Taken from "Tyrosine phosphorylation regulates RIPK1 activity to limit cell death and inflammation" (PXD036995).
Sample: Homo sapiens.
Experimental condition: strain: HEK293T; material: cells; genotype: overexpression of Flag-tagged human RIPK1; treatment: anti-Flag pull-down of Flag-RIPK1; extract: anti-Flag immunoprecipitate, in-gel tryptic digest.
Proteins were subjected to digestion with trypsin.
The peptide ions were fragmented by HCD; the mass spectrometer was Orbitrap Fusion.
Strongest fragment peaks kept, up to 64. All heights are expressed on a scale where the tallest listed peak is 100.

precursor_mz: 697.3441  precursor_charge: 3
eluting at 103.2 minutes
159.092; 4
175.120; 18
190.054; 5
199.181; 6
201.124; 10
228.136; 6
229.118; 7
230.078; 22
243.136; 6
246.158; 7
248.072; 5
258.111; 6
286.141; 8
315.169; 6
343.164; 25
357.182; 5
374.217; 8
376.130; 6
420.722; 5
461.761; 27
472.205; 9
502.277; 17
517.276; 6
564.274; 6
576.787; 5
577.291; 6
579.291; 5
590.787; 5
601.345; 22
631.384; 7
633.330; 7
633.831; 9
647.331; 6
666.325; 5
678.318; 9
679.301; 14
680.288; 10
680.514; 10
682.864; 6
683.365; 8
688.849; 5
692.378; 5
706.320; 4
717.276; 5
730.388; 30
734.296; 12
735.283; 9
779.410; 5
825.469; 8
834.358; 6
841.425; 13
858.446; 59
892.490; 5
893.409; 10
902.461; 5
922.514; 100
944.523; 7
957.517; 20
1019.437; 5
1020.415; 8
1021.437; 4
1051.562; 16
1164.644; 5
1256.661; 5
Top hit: SC[+57.0215]QMN[+0.9840]LVADLVQEVQQAR
Match probability: 90%
Formula: C85H144N26O31S2
Protein: FAS-associated death domain protein (FADD, Q13158)
Species: Homo sapiens
Precursor neutral mass: 2089.010 Da
Peak labels: {"175.120": "y1", "246.158": "y2", "248.072": "b2", "286.141": "int VAD", "357.182": "y6-NH3++", "374.217": "y3", "376.130": "b3", "420.722": "y7-H2O++", "502.277": "y4", "601.345": "y5", "717.276": "b6-H2O", "730.388": "y6", "735.283": "b6", "834.358": "b7", "841.425": "y7-NH3", "858.446": "y7", "957.517": "y8", "1020.415": "b9", "1256.661": "y11"}